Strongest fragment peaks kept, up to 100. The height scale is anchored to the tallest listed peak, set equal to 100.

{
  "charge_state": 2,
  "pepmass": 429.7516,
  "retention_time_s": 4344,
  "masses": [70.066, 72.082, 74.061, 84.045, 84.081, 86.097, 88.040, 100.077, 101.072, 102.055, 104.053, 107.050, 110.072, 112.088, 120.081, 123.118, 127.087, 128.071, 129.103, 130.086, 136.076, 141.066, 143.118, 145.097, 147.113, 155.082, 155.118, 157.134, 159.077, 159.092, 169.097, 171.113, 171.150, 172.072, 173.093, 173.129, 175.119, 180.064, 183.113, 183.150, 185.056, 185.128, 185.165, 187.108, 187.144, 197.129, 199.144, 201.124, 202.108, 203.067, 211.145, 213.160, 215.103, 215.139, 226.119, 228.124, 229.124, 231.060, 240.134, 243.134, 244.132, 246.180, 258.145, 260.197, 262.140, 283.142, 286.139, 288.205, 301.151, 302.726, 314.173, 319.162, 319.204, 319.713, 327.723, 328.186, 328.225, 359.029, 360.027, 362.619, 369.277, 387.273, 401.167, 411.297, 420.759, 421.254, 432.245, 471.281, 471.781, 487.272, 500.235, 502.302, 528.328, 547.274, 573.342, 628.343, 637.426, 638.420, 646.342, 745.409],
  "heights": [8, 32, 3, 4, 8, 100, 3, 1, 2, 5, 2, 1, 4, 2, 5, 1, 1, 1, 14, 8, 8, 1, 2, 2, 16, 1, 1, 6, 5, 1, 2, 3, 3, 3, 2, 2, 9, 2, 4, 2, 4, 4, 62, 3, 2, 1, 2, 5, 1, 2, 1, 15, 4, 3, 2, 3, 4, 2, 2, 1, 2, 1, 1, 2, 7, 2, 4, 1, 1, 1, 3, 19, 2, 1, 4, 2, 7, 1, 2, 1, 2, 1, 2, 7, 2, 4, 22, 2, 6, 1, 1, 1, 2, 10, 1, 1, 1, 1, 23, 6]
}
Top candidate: LVVDIGDK
Confidence in the match: 99%
Mods: none
Chemical formula: C38H67N9O13
Share of listed intensity explained: 66%
Bond coverage: 7 of 7
Protein match: Dimethylglycine dehydrogenase, mitochondrial (CELE_Y37E3.17, A0A486WWC6)
Residues: 817-824
Measured neutral mass: 857.489 Da
Assigned peaks:
72.082,immonium V
84.081,immonium K-NH3
86.097,immonium L/I
88.040,immonium D
129.103,y1-H2O+
130.086,y1-NH3+
143.118,int IG-CO
147.113,y1+
171.113,int IG
171.150,int VV-CO
185.165,a2+
187.108,int VD-CO
199.144,int VV
213.160,b2+
215.103,int VD
244.132,y2-H2O+
262.140,y2+
286.139,int DIG
301.151,y3-H2O+
314.173,int VVD
319.162,y3+
328.186,int VDI
401.167,int DIGD
432.245,y4+
547.274,y5+
646.342,y6+
745.409,y7+

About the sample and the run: Organisms in this study: Caenorhabditis elegans and Homo sapiens. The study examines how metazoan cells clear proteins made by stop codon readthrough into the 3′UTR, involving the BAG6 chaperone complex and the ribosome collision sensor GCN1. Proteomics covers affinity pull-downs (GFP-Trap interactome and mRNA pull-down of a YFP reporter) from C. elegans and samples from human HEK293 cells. Proteolytic enzyme: trypsin. MS instrument: Q Exactive HF | fragmentation: HCD.